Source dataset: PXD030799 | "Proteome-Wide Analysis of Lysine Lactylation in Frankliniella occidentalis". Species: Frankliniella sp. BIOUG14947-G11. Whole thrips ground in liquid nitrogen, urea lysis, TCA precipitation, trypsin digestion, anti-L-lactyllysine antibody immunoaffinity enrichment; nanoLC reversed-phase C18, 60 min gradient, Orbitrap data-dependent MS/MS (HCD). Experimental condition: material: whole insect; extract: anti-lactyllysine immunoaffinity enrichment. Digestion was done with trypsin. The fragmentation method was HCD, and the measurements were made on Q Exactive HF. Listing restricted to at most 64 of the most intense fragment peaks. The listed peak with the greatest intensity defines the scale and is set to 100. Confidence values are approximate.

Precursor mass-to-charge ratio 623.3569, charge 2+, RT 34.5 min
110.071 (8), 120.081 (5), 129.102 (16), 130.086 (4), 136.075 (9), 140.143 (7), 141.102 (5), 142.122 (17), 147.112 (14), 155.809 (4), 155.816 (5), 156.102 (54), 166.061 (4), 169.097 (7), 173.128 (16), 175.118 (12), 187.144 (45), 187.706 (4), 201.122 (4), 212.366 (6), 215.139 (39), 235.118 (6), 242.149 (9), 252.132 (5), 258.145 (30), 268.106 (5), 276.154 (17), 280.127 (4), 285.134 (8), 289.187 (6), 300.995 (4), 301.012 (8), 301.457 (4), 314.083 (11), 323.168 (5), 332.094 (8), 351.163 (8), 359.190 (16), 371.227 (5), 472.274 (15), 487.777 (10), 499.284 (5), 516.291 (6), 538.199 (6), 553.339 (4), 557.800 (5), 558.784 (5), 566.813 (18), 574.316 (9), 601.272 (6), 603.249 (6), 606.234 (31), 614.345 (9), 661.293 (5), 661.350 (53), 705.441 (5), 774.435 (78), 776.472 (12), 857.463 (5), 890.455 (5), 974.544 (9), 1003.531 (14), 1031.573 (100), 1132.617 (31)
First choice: ITGK(lac)LSNAIEK (strong, 90%)
Mods: lactylation on K4
Elemental formula: C54H96N14O19
Mass error: +1.3 ppm
Matched intensity: 62%
Neutral mass: 1244.699 Da
Residues whose order the peaks leave open: N7-A8
Ions assigned: 147.112 y1+, 276.154 y2+, 574.316 y5+, 661.350 y6+, 774.435 y7+, 974.544 y8+, 487.777 y8++, 1031.573 y9+, 516.291 y9++, 1132.617 y10+, 566.813 y10++, 215.139 b2+, 472.274 b4+, 857.463 b8+, 129.102 y1-H2O+, 130.086 y1-NH3+, 258.145 y2-H2O+, 371.227 y3-H2O+, 557.800 y10-H2O++, 187.144 a2+, 614.345 precursor-H2O++, 173.128 internal LS-CO, 201.122 internal LS, 359.190 internal TGK(lac)